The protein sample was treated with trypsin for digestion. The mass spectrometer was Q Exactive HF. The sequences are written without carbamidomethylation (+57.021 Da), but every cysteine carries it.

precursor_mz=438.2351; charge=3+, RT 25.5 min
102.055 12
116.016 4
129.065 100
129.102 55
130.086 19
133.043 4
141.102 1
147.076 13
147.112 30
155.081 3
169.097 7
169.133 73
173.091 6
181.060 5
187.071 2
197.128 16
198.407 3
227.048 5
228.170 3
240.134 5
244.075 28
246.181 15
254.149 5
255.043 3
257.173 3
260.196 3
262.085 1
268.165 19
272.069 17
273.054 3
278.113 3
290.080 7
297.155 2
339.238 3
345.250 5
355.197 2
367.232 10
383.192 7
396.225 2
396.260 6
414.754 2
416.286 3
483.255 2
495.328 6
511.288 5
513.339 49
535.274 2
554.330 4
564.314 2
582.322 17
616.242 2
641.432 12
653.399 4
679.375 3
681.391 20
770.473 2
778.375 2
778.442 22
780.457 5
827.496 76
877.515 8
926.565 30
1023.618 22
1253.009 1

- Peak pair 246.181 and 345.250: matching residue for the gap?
  They sit 99.069 apart, and that matches valine (V) (residue mass 99.068).

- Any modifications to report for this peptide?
  Negative.

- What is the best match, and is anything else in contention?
  - ECPVGEKPAVVK [very strong, 99%]

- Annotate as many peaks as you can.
  147.112 y1
246.181 y2
345.250 y3
416.286 y4
513.339 y5
257.173 y5 2+
641.432 y6
770.473 y7
827.496 y8
926.565 y9
1023.618 y10
290.080 b2
129.102 y1-H2O
130.086 y1-NH3
228.170 y2-H2O
272.069 b2-H2O
102.055 a1
262.085 a2
254.149 internal-PVG
268.165 internal-PAV
355.197 internal-EKP
367.232 internal-PAVV
383.192 internal-PVGE
396.260 internal-KPAV
511.288 internal-PVGEK
133.043 immonium C(cam)

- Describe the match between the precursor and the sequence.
  Computed m/z 438.2358, giving -1.7 ppm error.

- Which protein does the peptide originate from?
  40S ribosomal protein S15 (G4VJN9), residues 66 to 77.

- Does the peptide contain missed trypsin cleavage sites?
  None.